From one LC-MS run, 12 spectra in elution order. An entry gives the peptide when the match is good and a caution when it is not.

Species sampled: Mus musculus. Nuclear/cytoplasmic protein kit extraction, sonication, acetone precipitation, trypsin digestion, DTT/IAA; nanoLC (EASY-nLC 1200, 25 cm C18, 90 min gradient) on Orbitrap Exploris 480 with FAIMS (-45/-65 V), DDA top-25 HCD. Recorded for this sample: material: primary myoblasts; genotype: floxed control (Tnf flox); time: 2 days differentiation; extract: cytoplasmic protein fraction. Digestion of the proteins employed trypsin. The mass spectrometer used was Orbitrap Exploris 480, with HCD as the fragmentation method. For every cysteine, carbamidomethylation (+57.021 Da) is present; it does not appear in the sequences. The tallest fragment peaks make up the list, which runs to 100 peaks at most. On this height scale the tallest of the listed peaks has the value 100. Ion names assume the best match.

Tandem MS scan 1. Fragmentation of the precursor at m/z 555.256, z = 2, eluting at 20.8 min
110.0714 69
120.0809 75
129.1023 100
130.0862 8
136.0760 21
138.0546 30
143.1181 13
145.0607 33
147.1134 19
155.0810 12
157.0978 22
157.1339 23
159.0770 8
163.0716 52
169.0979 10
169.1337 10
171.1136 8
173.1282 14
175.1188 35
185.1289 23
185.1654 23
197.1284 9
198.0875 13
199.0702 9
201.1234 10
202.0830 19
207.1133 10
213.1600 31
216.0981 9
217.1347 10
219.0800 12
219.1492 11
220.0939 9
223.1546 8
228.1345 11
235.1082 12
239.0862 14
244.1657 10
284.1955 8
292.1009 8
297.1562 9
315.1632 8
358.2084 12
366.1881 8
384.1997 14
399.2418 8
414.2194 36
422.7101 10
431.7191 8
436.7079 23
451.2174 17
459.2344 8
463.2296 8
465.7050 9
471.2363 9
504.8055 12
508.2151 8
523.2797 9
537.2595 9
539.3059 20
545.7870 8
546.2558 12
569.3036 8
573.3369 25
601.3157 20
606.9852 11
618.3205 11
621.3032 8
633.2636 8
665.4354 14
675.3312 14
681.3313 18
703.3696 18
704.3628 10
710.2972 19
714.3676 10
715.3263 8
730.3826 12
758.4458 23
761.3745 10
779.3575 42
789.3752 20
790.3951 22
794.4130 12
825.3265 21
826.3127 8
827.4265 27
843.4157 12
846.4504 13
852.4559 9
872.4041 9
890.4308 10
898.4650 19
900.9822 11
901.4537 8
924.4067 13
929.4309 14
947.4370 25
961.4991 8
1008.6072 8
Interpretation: no confident match
Precursor neutral mass: 1108.497 Da

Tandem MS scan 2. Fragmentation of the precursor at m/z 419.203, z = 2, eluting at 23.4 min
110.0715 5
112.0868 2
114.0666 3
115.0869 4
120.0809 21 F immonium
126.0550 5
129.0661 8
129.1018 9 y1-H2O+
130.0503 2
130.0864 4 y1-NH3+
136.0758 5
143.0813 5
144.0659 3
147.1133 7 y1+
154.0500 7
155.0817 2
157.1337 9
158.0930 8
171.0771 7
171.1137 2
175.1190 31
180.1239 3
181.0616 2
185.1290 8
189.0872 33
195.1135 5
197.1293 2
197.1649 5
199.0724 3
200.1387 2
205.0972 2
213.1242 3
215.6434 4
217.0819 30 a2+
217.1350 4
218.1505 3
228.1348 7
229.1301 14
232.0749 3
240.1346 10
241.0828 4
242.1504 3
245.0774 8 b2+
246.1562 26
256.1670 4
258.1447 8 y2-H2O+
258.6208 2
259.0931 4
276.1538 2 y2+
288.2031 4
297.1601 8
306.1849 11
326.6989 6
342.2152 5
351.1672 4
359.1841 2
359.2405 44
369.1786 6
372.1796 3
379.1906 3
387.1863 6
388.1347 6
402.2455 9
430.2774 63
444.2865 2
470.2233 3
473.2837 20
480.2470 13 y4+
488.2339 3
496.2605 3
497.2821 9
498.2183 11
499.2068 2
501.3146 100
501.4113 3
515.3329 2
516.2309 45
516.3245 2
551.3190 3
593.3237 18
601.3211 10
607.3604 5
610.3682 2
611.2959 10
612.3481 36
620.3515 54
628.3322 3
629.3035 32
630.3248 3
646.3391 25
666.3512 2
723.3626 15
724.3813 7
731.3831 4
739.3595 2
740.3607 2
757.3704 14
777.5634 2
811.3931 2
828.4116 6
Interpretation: DEIGFEK
Posterior probability: 45%
Precursor neutral mass: 836.391 Da

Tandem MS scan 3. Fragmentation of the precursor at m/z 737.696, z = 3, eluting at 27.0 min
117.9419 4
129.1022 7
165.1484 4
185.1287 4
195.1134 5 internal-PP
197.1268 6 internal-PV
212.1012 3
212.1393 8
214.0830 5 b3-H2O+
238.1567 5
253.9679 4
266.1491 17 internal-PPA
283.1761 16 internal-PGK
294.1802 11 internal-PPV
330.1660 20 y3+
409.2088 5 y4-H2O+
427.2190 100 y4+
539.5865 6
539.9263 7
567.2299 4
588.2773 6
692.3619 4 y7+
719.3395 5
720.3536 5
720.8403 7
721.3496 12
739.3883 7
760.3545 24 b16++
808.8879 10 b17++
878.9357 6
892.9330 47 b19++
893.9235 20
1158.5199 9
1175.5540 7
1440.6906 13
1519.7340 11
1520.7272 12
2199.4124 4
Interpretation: GSSLPGKPSSPHSGQDPPAPPVD
Posterior probability: 60%
Precursor neutral mass: 2210.066 Da

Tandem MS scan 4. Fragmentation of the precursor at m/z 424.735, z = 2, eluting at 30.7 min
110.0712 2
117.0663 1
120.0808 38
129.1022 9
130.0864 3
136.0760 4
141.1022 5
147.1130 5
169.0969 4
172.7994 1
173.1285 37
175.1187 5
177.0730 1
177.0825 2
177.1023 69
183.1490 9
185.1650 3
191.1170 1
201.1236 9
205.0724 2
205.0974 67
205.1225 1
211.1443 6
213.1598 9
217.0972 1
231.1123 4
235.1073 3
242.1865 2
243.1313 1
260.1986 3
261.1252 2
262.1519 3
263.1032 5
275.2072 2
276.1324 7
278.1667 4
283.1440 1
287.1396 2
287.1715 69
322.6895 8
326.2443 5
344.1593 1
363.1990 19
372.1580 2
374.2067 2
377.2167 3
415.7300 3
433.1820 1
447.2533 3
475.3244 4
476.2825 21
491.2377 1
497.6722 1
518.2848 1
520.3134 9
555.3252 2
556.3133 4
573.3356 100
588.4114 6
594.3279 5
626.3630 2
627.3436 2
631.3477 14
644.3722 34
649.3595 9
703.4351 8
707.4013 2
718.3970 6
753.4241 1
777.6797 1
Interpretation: unknown
Precursor neutral mass: 847.455 Da

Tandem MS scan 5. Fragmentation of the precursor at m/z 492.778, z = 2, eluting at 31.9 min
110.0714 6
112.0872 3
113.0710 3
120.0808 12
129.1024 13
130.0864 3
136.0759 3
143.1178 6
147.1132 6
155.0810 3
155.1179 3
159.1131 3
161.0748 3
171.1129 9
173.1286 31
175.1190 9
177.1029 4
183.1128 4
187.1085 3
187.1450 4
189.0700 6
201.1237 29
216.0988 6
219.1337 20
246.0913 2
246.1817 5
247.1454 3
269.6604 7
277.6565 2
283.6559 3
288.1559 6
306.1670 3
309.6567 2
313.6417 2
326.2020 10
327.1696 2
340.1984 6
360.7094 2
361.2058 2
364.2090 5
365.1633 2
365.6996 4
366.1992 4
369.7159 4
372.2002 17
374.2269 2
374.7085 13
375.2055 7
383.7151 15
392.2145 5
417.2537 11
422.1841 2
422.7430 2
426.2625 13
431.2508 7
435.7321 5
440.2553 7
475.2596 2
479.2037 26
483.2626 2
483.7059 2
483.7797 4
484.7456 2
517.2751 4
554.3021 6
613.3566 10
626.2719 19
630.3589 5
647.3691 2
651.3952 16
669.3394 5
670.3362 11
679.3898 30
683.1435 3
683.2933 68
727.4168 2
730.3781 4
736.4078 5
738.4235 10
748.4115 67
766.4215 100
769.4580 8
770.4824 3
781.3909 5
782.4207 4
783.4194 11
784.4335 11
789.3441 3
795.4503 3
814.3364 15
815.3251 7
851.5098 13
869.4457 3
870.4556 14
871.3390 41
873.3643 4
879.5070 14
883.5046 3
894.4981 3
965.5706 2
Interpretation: no confident match
Precursor neutral mass: 983.541 Da
Some peaks fit a peptide that may have been co-isolated: LGMGFGSCR/2 at m/z 492.72, with b2+ 171.1129, y1+ 175.1190, y3+ 422.1841, y4+ 479.2037, y5+ 626.2719, y6+ 683.2933, y7+ 814.3364

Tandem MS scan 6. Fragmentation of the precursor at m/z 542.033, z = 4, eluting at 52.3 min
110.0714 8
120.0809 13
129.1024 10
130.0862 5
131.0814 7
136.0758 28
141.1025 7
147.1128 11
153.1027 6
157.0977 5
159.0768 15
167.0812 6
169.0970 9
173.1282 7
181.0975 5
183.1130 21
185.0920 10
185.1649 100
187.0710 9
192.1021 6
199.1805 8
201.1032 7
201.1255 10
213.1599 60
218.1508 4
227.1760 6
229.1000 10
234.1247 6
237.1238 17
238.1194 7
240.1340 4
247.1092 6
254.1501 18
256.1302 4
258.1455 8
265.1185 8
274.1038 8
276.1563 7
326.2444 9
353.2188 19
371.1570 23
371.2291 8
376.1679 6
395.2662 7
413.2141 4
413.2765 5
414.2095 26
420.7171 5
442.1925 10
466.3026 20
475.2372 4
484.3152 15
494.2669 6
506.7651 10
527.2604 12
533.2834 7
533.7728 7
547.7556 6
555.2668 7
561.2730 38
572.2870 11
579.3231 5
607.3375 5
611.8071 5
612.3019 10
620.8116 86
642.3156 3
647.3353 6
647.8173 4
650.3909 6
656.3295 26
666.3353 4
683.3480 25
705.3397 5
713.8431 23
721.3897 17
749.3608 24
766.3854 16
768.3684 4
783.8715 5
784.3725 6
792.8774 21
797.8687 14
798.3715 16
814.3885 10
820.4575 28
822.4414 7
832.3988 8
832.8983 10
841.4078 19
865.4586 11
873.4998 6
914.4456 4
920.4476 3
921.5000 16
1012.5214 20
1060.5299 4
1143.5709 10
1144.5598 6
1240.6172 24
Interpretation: unassigned
Precursor neutral mass: 2164.103 Da

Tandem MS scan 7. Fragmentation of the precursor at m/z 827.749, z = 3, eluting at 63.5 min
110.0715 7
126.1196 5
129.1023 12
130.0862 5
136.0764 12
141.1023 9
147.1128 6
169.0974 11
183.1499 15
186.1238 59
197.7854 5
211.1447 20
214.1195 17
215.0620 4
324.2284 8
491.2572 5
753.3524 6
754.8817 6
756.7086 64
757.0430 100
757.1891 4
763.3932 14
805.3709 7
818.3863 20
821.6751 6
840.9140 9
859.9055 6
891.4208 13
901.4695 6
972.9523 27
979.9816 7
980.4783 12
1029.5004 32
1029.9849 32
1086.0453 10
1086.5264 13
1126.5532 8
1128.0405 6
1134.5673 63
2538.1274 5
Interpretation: none found
Precursor neutral mass: 2480.225 Da

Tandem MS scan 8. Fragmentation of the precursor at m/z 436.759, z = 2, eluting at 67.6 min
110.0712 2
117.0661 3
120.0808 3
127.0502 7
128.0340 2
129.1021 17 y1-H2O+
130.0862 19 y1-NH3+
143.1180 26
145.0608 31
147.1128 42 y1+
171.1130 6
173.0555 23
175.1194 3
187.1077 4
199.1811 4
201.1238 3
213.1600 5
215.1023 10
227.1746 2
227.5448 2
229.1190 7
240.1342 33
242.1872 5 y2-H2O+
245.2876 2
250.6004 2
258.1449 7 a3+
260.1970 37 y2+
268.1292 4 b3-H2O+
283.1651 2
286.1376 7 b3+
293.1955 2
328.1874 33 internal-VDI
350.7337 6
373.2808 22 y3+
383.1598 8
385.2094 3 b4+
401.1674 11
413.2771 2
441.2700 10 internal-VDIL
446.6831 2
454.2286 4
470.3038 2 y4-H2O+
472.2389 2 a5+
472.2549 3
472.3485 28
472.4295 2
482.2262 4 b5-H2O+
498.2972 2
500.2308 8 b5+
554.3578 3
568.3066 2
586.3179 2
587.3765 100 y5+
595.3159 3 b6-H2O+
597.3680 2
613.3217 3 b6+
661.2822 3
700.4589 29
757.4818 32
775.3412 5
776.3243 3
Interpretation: EGVVDILK
Posterior probability: 70%
Precursor neutral mass: 871.503 Da

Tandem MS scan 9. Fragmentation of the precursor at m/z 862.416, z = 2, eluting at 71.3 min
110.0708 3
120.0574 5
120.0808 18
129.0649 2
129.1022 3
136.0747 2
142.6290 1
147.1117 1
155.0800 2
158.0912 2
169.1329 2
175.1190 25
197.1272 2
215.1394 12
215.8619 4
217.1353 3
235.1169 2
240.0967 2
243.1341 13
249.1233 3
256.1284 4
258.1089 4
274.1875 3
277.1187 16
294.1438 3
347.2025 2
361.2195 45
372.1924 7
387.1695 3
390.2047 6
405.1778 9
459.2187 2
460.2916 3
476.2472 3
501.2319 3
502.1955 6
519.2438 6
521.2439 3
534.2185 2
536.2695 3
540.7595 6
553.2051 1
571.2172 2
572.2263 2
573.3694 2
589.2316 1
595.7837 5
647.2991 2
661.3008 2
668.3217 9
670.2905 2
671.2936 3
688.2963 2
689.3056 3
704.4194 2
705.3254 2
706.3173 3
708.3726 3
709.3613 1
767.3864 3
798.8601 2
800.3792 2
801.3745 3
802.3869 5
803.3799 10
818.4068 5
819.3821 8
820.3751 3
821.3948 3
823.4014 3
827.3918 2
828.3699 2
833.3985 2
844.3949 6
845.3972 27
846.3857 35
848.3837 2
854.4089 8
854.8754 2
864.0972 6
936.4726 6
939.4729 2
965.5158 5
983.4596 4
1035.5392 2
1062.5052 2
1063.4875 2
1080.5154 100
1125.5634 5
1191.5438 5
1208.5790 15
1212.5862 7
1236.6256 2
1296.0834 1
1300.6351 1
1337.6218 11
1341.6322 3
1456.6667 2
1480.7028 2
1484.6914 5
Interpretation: unassigned
Precursor neutral mass: 1722.817 Da

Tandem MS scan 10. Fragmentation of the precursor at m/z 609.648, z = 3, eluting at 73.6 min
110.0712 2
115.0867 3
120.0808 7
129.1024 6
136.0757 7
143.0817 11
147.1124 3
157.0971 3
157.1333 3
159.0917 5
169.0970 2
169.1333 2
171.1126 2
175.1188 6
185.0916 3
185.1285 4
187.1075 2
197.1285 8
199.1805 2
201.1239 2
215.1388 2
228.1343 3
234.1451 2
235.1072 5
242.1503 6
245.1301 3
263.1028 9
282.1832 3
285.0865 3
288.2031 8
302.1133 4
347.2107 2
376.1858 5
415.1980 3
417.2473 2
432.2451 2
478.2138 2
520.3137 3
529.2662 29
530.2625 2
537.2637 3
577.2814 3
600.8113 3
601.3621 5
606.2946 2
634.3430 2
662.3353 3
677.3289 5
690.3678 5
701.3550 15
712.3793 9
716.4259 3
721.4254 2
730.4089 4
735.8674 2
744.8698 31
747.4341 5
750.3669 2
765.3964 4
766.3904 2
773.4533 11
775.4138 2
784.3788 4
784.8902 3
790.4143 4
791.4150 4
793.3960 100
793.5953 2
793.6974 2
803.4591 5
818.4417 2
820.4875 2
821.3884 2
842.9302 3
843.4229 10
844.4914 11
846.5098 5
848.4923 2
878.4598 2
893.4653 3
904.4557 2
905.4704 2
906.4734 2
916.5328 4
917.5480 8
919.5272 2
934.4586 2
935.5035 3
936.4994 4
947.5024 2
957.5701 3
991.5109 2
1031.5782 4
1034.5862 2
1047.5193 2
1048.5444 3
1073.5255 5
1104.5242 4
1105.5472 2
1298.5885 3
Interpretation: no reliable match
Precursor neutral mass: 1825.922 Da

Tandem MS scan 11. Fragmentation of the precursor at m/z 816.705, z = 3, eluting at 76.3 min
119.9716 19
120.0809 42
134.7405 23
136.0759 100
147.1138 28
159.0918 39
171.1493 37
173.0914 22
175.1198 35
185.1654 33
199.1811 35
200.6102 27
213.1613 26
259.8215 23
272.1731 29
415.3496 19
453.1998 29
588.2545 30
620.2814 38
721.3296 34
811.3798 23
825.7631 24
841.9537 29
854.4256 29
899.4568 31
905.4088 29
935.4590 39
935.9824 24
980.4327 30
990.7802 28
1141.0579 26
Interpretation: unidentified
Precursor neutral mass: 2447.093 Da

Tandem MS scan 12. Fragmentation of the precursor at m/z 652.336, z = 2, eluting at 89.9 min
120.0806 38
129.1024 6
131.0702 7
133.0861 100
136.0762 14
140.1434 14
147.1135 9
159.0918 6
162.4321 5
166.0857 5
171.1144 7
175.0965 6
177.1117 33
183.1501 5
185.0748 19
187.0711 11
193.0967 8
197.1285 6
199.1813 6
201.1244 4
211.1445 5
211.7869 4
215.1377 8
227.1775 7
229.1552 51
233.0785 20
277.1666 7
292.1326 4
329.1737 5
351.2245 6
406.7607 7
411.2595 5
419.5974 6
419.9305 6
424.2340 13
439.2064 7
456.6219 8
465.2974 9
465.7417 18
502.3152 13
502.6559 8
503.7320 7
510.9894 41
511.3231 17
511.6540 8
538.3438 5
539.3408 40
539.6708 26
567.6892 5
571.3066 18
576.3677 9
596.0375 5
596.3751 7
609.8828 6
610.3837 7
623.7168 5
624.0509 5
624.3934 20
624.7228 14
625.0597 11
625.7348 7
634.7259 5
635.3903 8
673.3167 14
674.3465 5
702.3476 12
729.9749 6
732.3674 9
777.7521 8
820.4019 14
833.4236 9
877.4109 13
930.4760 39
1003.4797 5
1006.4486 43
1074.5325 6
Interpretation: not identified
Precursor neutral mass: 1302.657 Da